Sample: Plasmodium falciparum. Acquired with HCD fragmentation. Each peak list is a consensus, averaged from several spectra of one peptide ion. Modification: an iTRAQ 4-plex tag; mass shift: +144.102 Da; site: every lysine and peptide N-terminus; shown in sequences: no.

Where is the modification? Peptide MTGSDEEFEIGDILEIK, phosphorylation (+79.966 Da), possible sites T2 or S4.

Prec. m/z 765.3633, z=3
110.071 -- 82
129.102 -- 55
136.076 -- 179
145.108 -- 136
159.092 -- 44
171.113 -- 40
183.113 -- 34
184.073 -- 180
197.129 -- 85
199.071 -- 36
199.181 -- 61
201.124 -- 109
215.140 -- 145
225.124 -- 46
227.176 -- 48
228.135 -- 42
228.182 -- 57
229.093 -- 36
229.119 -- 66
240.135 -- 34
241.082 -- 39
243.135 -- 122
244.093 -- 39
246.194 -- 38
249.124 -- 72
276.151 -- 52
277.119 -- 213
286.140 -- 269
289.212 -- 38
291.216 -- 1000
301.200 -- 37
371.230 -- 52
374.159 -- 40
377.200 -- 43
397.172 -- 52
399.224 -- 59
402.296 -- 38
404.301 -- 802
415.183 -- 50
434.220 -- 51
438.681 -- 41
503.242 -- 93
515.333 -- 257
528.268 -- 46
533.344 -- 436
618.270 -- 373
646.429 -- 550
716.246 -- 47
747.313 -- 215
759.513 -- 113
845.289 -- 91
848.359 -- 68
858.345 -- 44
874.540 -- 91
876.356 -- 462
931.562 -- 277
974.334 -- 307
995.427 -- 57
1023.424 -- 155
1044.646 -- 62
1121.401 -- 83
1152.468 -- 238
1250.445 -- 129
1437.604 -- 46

MTGS(+79.97)DEEFEIGDILEIK, with S4 as the site. The modification must be on S4, not on T2, to fit b2+ at 377.200 and b3+ at 434.220.

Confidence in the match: near certain, 99%
Interpreted peaks:
| m/z | ion |
|---|---|
| 291.216 | y1+ |
| 404.301 | y2+ |
| 533.344 | y3+ |
| 646.429 | y4+ |
| 759.513 | y5+ |
| 874.540 | y6+ |
| 931.562 | y7+ |
| 1044.646 | y8+ |
| 276.151 | b1+ |
| 377.200 | b2+ |
| 434.220 | b3+ |
| 716.246 | b5+ |
| 845.289 | b6+ |
| 974.334 | b7+ |
| 1121.401 | b8+ |
| 1250.445 | b9+ |
| 515.333 | y3-H2O+ |
| 503.242 | b4-H3PO4+ |
| 618.270 | b5-H3PO4+ |
| 747.313 | b6-H3PO4+ |
| 876.356 | b7-H3PO4+ |
| 1023.424 | b8-H3PO4+ |
| 1152.468 | b9-H3PO4+ |
| 1437.604 | b12-H3PO4+ |
| 171.113 | internal-IG |
| 199.181 | internal-IL-CO |
| 201.124 | internal-DI-CO |
| 215.140 | internal-EI-CO |
| 225.124 | internal-EI-H2O |
| 227.176 | internal-IL |
| 229.119 | internal-DI |
| 243.135 | internal-EI |
| 249.124 | internal-EF-CO |
| 277.119 | internal-EF |
| 286.140 | internal-IGD |
| 399.224 | internal-IGDI |
| 415.183 | internal-EIGD |
| 145.108 | cleaved tag |